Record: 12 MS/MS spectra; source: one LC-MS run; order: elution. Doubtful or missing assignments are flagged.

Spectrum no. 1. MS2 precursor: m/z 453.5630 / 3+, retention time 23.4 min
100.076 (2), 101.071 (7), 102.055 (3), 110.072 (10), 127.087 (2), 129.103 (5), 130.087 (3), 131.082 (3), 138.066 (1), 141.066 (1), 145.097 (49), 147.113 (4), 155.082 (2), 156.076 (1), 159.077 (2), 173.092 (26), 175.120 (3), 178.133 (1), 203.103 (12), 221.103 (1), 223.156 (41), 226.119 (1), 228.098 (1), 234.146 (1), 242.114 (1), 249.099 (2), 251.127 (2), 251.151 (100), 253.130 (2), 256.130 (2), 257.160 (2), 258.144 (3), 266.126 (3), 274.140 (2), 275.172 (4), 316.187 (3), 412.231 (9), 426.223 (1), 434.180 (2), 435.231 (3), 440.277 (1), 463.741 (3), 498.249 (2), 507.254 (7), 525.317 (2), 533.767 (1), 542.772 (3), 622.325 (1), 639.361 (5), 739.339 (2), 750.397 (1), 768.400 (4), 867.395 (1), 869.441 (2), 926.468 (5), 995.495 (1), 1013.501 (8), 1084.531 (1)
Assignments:
ion	m/z
immonium Q	101.071
immonium E	102.055
immonium H	110.072
y1-H2O+	129.103
y1-NH3+	130.087
int. AS-CO	131.082
int. AS-H2O	141.066
a2+	145.097
y1+	147.113
b2-H2O+	155.082
int. AS	159.077
b2+	173.092
int. IH-CO	223.156
int. IH	251.151
b3-H2O+	256.130
y2-H2O+	257.160
y2-NH3+	258.144
int. HQ	266.126
b3+	274.140
y2+	275.172
y3+	412.231
y7-H2O++	426.223
y7++	435.231
y8++	463.741
y9-H2O++	498.249
y9++	507.254
y4+	525.317
y10-H2O++	533.767
y10++	542.772
y5-NH3+	622.325
y5+	639.361
y6-H2O+	750.397
y6+	768.400
y7+	869.441
y8+	926.468
y9-H2O+	995.495
y9+	1013.501
y10+	1084.531
Call: TATASGTENIHQK at M+1 - 99%

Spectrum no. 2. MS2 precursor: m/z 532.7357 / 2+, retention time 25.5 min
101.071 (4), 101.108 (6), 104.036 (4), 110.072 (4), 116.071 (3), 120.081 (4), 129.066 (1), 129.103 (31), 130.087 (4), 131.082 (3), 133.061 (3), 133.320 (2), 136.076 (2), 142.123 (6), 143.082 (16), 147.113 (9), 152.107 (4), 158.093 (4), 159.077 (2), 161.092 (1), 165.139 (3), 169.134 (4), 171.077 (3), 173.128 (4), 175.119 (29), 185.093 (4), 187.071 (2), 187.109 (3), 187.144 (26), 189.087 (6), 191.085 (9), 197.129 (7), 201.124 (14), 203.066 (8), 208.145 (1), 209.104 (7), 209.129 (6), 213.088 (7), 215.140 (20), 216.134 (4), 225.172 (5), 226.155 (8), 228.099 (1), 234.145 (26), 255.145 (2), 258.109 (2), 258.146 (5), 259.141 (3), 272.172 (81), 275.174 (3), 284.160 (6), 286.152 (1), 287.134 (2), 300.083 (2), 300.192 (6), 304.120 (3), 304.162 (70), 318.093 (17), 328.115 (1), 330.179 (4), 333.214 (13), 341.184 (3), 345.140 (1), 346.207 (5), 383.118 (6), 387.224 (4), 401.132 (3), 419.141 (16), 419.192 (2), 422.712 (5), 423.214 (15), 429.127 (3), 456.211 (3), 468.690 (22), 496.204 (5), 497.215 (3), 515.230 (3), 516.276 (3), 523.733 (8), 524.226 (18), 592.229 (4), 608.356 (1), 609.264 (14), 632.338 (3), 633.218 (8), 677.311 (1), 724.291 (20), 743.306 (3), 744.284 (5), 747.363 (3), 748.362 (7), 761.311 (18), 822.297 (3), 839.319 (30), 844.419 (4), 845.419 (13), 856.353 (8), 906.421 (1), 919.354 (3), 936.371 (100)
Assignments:
ion	m/z
a1+	101.108
y1-NH3+	158.093
y1+	175.119
int. PD-CO	185.093
b2-H2O+	208.145
b2-NH3+	209.129
int. PD	213.088
b2+	226.155
y2-H2O+	286.152
y2-NH3+	287.134
y2+	304.162
int. PDD	328.115
b3+	341.184
y3+	419.192
b4+	456.211
y7++	468.690
p-H2O++	523.733
p-NH3++	524.226
y4+	609.264
int. PDDW[+3.9949]D	633.218
y5+	724.291
b6-H2O+	743.306
b6-NH3+	744.284
b6+	761.311
y6-NH3+	822.297
y6+	839.319
y7+	936.371
Call: KPDDW[+3.9949]DER - 90%

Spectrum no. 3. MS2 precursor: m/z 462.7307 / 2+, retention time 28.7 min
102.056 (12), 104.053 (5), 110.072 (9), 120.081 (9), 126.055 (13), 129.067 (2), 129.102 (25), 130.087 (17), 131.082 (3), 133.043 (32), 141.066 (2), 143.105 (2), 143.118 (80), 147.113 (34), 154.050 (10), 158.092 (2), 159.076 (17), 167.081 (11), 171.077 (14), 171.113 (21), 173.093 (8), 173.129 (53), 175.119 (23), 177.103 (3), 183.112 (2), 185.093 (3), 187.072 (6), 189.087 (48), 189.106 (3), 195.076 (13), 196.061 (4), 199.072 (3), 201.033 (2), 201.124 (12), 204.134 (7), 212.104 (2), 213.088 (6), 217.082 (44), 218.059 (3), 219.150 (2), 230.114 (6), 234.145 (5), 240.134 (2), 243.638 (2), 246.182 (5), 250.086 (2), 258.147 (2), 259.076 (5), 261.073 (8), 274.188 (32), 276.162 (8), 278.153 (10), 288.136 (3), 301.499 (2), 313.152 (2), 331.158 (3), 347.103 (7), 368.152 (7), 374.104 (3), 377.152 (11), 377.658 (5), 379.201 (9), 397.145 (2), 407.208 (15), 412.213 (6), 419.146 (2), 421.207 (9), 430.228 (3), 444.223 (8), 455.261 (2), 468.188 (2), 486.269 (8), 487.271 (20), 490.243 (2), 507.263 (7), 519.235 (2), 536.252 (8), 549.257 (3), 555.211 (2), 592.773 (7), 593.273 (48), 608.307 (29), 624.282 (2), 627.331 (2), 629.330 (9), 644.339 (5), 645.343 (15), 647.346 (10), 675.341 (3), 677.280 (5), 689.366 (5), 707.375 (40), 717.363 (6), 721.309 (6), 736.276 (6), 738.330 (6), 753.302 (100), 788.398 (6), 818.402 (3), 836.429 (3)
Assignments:
ion	m/z
immonium E	102.056
immonium M	104.053
y1-H2O+	129.102
y1-NH3+	130.087
y1+	147.113
a2+	189.087
b2-H2O+	199.072
b2+	217.082
y2+	278.153
y3+	379.201
int. VTQT	430.228
y4+	507.263
y5+	608.307
y6-H2O+	689.366
y6+	707.375
y7-H2O+	818.402
Call: SEVTQTMK at M+1 - 99%

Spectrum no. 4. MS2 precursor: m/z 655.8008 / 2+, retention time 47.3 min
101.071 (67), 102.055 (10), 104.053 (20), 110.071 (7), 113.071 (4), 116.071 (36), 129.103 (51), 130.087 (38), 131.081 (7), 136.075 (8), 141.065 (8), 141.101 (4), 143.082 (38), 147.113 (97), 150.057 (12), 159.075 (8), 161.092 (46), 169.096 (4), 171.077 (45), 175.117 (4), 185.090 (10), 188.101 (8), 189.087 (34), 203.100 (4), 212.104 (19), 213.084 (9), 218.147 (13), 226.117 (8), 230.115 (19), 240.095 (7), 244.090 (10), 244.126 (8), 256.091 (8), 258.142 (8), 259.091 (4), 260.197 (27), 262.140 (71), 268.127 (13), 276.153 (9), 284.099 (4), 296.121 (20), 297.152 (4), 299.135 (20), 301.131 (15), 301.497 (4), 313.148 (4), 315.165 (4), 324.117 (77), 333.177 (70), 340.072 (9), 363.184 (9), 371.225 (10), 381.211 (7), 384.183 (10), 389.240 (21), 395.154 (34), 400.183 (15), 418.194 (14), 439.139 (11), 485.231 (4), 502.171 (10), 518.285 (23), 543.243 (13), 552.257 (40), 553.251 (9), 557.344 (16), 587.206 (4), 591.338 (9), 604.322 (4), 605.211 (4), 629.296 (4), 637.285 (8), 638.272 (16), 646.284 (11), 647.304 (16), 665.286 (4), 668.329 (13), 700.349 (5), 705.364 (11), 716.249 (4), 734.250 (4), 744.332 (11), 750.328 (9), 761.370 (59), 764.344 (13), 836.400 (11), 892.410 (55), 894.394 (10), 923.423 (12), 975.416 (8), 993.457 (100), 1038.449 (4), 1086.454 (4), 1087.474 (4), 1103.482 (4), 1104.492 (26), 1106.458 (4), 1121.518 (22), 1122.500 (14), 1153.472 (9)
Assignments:
ion	m/z
immonium Q	101.071
immonium E	102.055
immonium M	104.053
y1-H2O+	129.103
y1-NH3+	130.087
y1+	147.113
a2+	161.092
b2-H2O+	171.077
b2+	189.087
int. TQ-H2O	212.104
int. TQ	230.115
int. EE	259.091
y2+	260.197
b3-H2O+	299.135
y5-H2O++	315.165
y3+	389.240
b4-H2O+	400.183
b4+	418.194
y4+	518.285
y9-H2O++	552.257
y6+	761.370
y7+	892.410
y8+	993.457
y9-NH3+	1104.492
y9+	1121.518
Call: STQTMNEEELK at M+1 - 99%

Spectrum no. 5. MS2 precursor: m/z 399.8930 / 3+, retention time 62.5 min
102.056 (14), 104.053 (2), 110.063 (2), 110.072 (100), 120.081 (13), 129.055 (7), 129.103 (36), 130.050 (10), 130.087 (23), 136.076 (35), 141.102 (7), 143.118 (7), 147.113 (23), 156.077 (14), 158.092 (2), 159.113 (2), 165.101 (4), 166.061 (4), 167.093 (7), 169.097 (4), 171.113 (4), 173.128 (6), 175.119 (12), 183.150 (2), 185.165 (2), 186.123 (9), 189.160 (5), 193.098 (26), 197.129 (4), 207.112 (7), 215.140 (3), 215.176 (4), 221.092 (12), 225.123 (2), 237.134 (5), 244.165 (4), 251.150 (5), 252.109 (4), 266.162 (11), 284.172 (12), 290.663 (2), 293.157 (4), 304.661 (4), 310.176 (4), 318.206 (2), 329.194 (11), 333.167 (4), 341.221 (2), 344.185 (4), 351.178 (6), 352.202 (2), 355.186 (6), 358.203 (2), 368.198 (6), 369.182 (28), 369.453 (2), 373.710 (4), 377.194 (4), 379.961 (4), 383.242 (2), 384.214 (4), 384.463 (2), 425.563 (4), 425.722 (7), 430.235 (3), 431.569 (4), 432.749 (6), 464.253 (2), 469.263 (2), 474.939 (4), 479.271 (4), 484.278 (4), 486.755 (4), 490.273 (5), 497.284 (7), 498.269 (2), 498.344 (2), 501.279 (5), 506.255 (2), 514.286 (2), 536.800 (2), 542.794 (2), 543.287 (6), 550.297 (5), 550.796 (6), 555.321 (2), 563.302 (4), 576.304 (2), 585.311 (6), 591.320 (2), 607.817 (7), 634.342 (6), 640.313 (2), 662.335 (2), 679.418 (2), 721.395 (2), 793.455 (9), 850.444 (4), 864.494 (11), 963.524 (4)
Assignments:
ion	m/z
y1-H2O+	129.103
y1-NH3+	130.087
immonium Y	136.076
a2+	143.118
y1+	147.113
b2+	171.113
y2+	310.176
y7++	432.749
y8++	514.286
y9++	542.794
y5+	679.418
y6+	793.455
y7+	864.494
Call: LGYANAK[+57.0215]IYK - 70% or anything else - 30%

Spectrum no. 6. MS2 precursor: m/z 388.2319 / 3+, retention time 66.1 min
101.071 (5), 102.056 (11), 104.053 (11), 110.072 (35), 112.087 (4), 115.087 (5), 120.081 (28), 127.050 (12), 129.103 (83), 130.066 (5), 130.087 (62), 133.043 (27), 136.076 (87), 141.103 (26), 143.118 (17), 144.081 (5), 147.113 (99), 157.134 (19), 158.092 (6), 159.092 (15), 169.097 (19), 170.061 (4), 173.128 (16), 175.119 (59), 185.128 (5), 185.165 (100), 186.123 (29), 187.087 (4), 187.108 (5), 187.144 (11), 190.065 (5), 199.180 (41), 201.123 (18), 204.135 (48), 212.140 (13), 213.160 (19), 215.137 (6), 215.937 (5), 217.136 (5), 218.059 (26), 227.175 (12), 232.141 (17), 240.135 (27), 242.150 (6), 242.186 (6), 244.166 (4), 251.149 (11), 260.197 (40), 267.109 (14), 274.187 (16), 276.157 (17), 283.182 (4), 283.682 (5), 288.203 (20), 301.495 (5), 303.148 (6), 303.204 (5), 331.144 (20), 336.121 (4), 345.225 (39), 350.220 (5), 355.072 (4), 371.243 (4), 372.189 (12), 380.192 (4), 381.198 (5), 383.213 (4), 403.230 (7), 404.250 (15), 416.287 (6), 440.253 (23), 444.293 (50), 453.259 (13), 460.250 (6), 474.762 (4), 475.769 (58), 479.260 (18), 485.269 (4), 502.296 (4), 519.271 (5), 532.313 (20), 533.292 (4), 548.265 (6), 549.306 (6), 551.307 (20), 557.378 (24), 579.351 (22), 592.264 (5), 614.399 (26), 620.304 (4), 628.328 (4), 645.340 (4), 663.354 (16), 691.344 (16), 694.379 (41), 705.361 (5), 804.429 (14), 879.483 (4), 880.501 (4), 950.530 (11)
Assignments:
ion	m/z
y1-H2O+	129.103
y1-NH3+	130.087
immonium Y	136.076
y1+	147.113
a2+	185.165
b2+	213.160
y2-H2O+	242.186
y2+	260.197
int. DYG	336.121
int. AK[+57.0215]D	372.189
y4+	416.287
y7++	440.253
y8++	475.769
int. IAK[+57.0215]D	485.269
y9++	532.313
y5+	579.351
y6+	694.379
b7+	804.429
y8+	950.530
Call: VIAK[+57.0215]DYGVLK - 75% or anything else - 25%

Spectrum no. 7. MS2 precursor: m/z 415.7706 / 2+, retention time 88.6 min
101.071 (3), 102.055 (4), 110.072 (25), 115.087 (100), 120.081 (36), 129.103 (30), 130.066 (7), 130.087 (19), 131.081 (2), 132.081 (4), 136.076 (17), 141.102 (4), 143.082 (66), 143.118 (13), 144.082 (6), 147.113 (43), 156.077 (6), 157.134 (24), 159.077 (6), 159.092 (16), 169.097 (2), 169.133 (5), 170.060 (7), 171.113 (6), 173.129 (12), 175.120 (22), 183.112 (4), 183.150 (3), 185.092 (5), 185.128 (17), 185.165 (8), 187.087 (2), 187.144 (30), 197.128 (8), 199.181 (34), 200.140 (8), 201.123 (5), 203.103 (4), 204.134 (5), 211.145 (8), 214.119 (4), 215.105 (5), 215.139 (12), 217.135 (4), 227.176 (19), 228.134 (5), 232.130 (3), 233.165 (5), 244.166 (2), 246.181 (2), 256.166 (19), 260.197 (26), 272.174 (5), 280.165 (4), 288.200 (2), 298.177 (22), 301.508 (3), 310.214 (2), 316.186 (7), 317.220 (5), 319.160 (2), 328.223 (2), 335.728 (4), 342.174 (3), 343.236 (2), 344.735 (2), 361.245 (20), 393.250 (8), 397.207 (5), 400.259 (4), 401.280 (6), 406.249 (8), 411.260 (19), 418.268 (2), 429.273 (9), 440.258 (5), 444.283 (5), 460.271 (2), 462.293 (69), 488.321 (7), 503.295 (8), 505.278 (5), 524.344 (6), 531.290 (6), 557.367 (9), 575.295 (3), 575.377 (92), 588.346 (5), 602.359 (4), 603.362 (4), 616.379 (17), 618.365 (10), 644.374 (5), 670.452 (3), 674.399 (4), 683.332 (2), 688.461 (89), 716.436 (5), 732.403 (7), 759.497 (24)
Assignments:
ion	m/z
a2+	115.087
y1-H2O+	129.103
y1-NH3+	130.087
b2+	143.082
y1+	147.113
int. AL-CO	157.134
int. TT-H2O	185.092
int. AL	185.128
int. LT-CO	187.144
int. LT-H2O	197.128
int. LL-CO	199.181
int. TT	203.103
int. LT	215.139
int. LL	227.176
b3+	256.166
y2+	260.197
int. LTT-H2O	298.177
int. LLT-H2O	310.214
int. LTT	316.186
int. LLT	328.223
y6-H2O++	335.728
y3-H2O+	343.236
y6++	344.735
y3+	361.245
int. LLTT	429.273
y4-H2O+	444.283
y4+	462.293
y5-H2O+	557.367
y5+	575.377
y6-H2O+	670.452
y6+	688.461
y7+	759.497
Call: AALLTTIK - 99%

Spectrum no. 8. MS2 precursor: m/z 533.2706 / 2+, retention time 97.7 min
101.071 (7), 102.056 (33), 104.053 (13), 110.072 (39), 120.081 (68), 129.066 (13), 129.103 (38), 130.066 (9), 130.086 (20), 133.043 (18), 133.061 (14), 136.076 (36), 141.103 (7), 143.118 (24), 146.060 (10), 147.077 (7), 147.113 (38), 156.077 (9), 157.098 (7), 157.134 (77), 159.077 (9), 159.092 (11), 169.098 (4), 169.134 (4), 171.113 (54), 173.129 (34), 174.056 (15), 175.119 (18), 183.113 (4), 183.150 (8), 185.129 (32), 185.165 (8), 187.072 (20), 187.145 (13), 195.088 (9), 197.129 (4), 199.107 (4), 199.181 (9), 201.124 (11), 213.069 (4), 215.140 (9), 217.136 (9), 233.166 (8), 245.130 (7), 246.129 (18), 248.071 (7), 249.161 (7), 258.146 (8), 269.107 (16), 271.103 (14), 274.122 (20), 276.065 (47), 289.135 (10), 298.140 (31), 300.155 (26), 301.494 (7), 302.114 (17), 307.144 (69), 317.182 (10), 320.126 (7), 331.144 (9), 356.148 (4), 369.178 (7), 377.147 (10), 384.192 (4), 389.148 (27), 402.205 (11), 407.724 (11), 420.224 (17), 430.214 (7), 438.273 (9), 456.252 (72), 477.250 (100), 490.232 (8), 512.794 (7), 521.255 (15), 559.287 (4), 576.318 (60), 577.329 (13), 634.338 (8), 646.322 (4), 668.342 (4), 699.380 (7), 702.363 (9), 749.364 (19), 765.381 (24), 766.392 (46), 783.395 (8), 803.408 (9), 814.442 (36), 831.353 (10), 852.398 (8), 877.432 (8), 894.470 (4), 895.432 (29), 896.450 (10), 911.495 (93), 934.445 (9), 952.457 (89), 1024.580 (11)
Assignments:
ion	m/z
immonium E	102.056
y1-H2O+	129.103
y1-NH3+	130.086
immonium C(cam)	133.043
a2+	143.118
y1+	147.113
immonium W	159.092
b2+	171.113
y2-H2O+	289.135
b3+	300.155
y2+	307.144
int. GLC[+57.0215]	331.144
int. GEW[+3.9949]	377.147
y3+	420.224
int. VGLC[+57.0215]	430.214
y4+	477.250
b4+	490.232
y5-NH3+	559.287
y5+	576.318
b6+	646.322
y6-NH3+	749.364
y6+	766.392
y7-H2O+	877.432
y7+	895.432
y8-H2O+	934.445
y8+	952.457
Call: LGEW[+3.9949]VGLC[+57.0215]K - 90%

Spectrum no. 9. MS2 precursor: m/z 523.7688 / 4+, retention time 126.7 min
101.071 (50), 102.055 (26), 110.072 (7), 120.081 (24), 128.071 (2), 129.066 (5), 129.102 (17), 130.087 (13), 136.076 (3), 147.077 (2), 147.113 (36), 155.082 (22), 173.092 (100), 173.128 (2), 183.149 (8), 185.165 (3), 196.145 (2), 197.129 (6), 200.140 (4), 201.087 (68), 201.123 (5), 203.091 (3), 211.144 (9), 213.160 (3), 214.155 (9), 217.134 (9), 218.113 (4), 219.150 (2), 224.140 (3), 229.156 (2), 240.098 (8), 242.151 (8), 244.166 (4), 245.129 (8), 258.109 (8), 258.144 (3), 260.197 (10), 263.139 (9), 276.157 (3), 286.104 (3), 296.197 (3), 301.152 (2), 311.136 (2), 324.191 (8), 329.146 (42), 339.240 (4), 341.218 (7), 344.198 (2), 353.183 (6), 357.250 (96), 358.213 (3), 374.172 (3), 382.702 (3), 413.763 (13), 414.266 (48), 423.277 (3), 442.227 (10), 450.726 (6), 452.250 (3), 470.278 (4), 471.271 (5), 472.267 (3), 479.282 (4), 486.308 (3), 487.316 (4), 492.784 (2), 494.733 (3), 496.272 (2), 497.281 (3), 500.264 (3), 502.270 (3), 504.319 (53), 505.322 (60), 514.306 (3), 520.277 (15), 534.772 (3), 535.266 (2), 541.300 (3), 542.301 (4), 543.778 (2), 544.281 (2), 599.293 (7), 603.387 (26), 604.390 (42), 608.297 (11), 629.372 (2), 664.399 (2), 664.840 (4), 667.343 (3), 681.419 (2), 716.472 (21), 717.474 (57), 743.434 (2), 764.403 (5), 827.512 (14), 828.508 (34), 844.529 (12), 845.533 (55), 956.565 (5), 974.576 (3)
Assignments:
ion	m/z
immonium Q	101.071
immonium E	102.055
immonium H	110.072
immonium F	120.081
y1-H2O+	129.102
y1-NH3+	130.087
y1+	147.113
a2+	200.140
b5-H2O++	245.129
y2-H2O+	258.144
y2+	276.157
y6++	382.702
b8++	450.726
b9++	500.264
y4-H2O+	502.270
y4+	520.277
b10-H2O++	534.772
b10-NH3++	535.266
b10++	543.778
b10++ iso1	544.281
b11-H2O++	599.293
b11++	608.297
b12++	664.840
y5+	667.343
y6+	764.403
Call: NIHAAAH[+57.0215]QVSELPFPFEK - 20% or NIH[+57.0215]AAAHQVSELPFPFEK - 15% or anything else - 65%
Positional isomers that this scan does not fully resolve.

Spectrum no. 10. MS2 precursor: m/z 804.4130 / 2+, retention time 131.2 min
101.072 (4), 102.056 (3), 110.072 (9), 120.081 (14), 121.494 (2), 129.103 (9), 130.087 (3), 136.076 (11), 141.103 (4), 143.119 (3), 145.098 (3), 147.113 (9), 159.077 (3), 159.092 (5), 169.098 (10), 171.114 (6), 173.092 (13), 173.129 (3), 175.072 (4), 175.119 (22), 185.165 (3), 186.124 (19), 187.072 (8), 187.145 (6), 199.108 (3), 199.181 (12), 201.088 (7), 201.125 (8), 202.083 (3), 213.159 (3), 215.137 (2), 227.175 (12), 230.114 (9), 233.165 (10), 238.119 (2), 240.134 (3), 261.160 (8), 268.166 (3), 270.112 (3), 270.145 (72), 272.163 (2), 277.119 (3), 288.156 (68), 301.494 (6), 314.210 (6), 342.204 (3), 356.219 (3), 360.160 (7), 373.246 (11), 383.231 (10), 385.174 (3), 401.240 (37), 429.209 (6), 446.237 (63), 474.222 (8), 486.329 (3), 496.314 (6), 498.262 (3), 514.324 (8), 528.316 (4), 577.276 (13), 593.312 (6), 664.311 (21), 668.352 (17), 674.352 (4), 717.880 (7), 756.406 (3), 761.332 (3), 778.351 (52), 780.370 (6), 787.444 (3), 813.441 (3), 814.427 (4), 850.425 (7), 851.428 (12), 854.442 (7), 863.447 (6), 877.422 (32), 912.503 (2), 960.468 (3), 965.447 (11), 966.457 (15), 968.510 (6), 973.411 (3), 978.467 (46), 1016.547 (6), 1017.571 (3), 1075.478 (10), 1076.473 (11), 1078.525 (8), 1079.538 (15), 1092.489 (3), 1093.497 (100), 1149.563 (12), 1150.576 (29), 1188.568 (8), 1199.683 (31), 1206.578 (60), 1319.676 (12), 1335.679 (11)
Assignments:
ion	m/z
int. SL-CO	173.129
b2+	175.072
y1+	175.119
int. LL-CO	199.181
int. SL	201.125
int. NS	202.083
int. LL	227.175
b3-H2O+	270.145
b3+	288.156
int. SLL	314.210
int. LLD	342.204
a4+	373.246
b4-H2O+	383.231
b4+	401.240
y4-NH3+	429.209
y4+	446.237
a5+	486.329
b5-H2O+	496.314
b5+	514.324
y5+	577.276
y6+	664.311
y7-NH3+	761.332
y7+	778.351
y8+	877.422
y9-H2O+	960.468
y9+	978.467
y10-H2O+	1075.478
y10-NH3+	1076.473
y10+	1093.497
y11-H2O+	1188.568
y11+	1206.578
y12+	1319.676
Call: SSLLLDTVNSMPSSR at M+1 - 99%

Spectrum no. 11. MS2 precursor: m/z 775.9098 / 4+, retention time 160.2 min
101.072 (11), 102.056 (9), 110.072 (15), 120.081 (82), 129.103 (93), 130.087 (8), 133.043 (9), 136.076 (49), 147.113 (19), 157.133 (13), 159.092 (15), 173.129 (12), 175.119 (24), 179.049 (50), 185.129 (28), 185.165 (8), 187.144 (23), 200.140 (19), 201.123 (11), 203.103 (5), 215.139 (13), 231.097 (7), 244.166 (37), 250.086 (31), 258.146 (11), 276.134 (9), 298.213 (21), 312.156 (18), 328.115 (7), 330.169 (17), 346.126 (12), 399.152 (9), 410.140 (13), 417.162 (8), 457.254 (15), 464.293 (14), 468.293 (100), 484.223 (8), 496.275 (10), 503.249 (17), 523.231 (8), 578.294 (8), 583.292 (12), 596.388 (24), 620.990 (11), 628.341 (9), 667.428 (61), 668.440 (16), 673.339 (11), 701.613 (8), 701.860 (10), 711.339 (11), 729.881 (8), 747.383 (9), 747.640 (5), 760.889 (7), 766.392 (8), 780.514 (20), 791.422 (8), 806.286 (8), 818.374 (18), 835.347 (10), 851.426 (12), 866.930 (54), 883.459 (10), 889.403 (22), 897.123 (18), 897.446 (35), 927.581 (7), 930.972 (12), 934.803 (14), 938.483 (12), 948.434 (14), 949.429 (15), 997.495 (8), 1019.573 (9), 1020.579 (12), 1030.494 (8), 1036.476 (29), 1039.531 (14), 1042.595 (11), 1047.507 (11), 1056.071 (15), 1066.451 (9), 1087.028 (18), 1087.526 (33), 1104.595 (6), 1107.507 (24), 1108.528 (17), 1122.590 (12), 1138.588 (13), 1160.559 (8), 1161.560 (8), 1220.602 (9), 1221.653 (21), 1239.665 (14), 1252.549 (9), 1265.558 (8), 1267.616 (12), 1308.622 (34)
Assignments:
ion	m/z
immonium E	102.056
immonium H	110.072
immonium F	120.081
immonium Y	136.076
a2+	157.133
y1+	175.119
b2+	185.129
b3+	298.213
int. PDD	328.115
int. PDDA	399.152
y8++	464.293
y4+	468.293
y15+++	578.294
y5+	596.388
y16+++	620.990
y6+	667.428
y26++++	747.383
y26++++ iso1	747.640
y13++	760.889
y7+	780.514
y22+++	851.426
y15++	866.930
b16++	883.459
y23+++	897.123
y8+	927.581
y16++	930.972
y24+++	934.803
y9+	1042.595
b19++	1087.028
b19++ iso1	1087.526
b10-H2O+	1122.590
b20++	1160.559
b11-H2O+	1221.653
b11+	1239.665
y22-H2O++	1267.616
Call: IAILHENFTTVKPDDAYEDFIAKPPVR at M+1 - 99%

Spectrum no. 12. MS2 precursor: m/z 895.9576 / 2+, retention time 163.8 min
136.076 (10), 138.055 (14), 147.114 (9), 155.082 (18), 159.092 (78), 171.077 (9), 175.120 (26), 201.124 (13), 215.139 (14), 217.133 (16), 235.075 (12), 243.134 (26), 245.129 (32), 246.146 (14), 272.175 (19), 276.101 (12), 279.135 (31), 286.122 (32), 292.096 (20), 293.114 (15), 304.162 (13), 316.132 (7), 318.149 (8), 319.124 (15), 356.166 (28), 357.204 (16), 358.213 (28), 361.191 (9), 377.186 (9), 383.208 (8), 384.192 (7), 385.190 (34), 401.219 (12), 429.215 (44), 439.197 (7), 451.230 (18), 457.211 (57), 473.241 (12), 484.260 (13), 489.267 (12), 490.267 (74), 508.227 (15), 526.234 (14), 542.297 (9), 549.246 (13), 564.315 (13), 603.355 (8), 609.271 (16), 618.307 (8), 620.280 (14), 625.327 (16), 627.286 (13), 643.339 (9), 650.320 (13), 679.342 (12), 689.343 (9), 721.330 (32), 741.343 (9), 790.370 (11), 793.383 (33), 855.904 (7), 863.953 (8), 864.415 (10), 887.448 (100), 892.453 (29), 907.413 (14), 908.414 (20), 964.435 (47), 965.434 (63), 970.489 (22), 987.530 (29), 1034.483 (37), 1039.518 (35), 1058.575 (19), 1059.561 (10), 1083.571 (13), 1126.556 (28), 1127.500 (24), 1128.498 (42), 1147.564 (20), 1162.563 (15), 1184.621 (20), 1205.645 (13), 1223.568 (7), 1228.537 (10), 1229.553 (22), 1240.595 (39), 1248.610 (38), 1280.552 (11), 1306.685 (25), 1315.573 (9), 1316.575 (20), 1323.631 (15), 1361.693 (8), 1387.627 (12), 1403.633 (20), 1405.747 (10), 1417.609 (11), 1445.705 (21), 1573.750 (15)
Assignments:
ion	m/z
y1+	147.114
immonium W	159.092
a2+	215.139
b2+	243.134
a3+	401.219
b3+	429.215
y4+	489.267
b4+	542.297
y5+	618.307
b5-H2O+	625.327
b5+	643.339
y6+	689.343
y8+	887.448
y9-CH4SO+	970.489
y9+	1034.483
y10-CH4SO+	1083.571
y10+	1147.564
y11-CH4SO+	1184.621
y11+	1248.610
y12+	1361.693
Call: LEWLTLM[+15.9949]PTAENLDK at M+1 - 99%

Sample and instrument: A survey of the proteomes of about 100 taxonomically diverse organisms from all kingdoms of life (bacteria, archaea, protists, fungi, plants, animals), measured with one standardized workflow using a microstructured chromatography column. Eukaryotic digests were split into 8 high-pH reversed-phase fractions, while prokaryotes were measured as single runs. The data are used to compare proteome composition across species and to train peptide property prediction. Conditions of this sample: organism: Gallus gallus; fraction: high-pH fraction 7. Protein cleavage by trypsin. For these measurements the instrument was Q Exactive and fragmentation was done by HCD.